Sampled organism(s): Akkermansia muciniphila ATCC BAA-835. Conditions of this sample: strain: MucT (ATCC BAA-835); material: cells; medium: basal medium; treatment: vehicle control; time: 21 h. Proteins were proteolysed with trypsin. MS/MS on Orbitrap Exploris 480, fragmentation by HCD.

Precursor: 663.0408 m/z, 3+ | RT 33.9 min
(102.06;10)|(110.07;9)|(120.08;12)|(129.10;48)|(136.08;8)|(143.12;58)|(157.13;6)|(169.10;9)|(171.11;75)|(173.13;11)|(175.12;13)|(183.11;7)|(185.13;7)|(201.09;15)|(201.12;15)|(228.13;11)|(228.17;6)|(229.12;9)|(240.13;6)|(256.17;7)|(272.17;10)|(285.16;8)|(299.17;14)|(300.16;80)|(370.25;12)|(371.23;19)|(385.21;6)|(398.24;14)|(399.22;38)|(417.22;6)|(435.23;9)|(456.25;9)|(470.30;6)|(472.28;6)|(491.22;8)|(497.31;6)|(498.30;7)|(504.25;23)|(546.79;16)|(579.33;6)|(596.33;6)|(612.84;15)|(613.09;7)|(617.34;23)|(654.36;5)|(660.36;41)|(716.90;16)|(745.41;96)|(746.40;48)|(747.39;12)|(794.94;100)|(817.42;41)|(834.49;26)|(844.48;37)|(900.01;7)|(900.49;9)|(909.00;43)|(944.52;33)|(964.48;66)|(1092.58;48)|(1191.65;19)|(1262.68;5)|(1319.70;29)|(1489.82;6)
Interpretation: VAEVVGIGAVKFAELSQNR (confident, 99%)
Modifications: none
Calculated monoisotopic mass: 1986.0898 Da
Error: +5.4 ppm
Cleavages seen: 16 of 18
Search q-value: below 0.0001
Source protein: Arginine--tRNA ligase (argS, B2UPU8)
Organism: Akkermansia muciniphila
Measured neutral mass: 1986.101 Da
Order not shown by the fragments: A13-E14, Q17-N18
Annotated peaks: Imm-E 102.06; Imm-F 120.08; a2 143.12; b2 171.11; internal LS-CO 173.13; y1 175.12; internal LS-H2O 183.11; internal AE 201.09; internal LS 201.12; internal GIG 228.13; internal VK 228.17; internal EV 229.12; internal VVG 256.17; internal GIGA 299.17; b3 300.16; a4 371.23; internal EVVG 385.21; b4 399.22; y3 417.22; a5 470.30; b5 498.30; y4 504.25; y9^2+ 546.79; y10^2+ 596.33; y5 617.34; y12^2+ 660.36; y13^2+ 716.90; y14^2+ 745.41; y15^2+ 794.94; y7 817.42; y16^2+ 844.48; y17-NH3^2+ 900.49; y17^2+ 909.00; y18^2+ 944.52; y8 964.48; y9 1092.58; y10 1191.65; y11 1262.68; y12 1319.70; y14 1489.82